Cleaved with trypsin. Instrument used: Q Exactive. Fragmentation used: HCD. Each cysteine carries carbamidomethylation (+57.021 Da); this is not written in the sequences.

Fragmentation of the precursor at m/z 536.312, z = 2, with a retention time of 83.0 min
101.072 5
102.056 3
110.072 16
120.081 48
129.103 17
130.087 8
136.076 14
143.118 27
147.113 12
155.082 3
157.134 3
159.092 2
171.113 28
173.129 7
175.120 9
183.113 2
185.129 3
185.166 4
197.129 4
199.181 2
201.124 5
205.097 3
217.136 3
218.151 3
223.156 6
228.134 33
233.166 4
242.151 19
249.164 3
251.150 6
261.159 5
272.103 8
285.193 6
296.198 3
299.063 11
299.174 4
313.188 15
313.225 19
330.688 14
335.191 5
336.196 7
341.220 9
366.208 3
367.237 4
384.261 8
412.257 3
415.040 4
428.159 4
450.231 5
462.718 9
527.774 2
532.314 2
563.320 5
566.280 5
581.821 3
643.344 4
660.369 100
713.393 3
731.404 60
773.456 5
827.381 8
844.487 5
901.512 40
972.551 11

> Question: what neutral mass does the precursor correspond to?
(m/z − 1.00728) × 2 = 1070.609 Da.

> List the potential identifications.
VAGLAPLSSTR
Certainty: confident

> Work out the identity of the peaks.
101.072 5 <?>
102.056 3 <?>
110.072 16 <?>
120.081 48 <?>
129.103 17 <?>
130.087 8 <?>
136.076 14 <?>
143.118 27 <a2>
147.113 12 <?>
155.082 3 <?>
157.134 3 <LA-CO internal>
159.092 2 <?>
171.113 28 <b2>
173.129 7 <LS-CO internal>
175.120 9 <y1>
183.113 2 <LS-H2O internal>
185.129 3 <LA internal>
185.166 4 <?>
197.129 4 <?>
199.181 2 <?>
201.124 5 <LS internal>
205.097 3 <?>
217.136 3 <?>
218.151 3 <?>
223.156 6 <?>
228.134 33 <b3>
233.166 4 <?>
242.151 19 <AGL internal>
249.164 3 <?>
251.150 6 <?>
261.159 5 <?>
272.103 8 <?>
285.193 6 <?>
296.198 3 <?>
299.063 11 <?>
299.174 4 <?>
313.188 15 <AGLA internal>
313.225 19 <a4>
330.688 14 <y6^2+>
335.191 5 <?>
336.196 7 <?>
341.220 9 <b4>
366.208 3 <y7^2+>
367.237 4 <?>
384.261 8 <a5>
412.257 3 <b5>
415.040 4 <?>
428.159 4 <?>
450.231 5 <y4>
462.718 9 <?>
527.774 2 <?>
532.314 2 <?>
563.320 5 <y5>
566.280 5 <?>
581.821 3 <?>
643.344 4 <y6-NH3>
660.369 100 <y6>
713.393 3 <y7-H2O>
731.404 60 <y7>
773.456 5 <?>
827.381 8 <?>
844.487 5 <y8>
901.512 40 <y9>
972.551 11 <y10>

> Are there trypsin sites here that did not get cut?
The peptide contains none.

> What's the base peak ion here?
The peak at m/z 660.369 is assigned to y6, which represents the last 6 residues (PLSSTR), charge 1+.

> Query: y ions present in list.
y1, y4, y5, y6, y7, y8, y9 and y10.

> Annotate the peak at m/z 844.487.
The peak at m/z 844.487 comes from y8, that is, the last 8 residues (LAPLSSTR), charge 1+.